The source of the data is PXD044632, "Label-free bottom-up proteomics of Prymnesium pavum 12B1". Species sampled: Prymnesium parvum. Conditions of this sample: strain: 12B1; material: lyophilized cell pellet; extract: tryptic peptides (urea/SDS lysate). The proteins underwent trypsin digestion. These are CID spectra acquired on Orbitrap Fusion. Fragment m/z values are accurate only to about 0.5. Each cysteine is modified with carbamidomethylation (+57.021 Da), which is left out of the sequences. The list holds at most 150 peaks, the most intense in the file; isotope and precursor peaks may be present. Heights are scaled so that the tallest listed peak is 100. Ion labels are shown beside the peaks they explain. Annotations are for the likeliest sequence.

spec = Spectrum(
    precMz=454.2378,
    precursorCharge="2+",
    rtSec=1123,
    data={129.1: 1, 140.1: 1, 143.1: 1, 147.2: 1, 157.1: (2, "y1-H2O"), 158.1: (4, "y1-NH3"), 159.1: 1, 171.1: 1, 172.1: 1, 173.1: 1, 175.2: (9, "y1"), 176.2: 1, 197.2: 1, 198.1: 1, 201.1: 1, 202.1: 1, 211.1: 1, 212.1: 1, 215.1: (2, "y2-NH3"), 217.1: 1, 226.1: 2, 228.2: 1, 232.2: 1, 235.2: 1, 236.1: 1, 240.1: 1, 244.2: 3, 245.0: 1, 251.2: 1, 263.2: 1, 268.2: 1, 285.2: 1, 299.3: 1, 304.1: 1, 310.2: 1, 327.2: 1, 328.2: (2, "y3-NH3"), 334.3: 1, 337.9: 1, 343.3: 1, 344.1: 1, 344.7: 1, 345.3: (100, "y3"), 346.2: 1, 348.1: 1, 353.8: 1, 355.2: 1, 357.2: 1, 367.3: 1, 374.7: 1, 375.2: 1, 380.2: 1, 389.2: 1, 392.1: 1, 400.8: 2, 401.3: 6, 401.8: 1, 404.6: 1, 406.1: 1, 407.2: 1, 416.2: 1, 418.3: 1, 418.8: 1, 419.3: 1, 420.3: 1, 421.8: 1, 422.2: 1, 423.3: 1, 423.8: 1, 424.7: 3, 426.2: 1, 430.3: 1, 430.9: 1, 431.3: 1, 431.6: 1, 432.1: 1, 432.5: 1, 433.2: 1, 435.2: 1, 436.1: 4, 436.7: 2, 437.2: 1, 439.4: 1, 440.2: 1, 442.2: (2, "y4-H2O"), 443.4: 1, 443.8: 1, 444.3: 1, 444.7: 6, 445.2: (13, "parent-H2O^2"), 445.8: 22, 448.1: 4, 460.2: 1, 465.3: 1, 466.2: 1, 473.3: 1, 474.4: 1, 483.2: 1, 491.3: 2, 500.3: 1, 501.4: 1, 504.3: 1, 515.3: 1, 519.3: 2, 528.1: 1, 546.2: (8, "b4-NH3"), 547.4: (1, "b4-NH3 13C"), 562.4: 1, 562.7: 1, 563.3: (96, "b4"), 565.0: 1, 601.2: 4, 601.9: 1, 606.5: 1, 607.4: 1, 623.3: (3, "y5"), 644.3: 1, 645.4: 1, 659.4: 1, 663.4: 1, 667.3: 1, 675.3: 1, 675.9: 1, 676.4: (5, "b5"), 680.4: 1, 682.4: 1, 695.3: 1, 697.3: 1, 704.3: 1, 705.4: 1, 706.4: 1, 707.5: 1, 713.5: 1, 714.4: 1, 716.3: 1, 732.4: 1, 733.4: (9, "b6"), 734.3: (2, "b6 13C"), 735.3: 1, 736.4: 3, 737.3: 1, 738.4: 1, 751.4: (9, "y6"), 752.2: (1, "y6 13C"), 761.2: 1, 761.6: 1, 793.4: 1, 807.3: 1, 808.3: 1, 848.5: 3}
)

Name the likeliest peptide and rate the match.
1) RQYDLGR: almost certain, 99%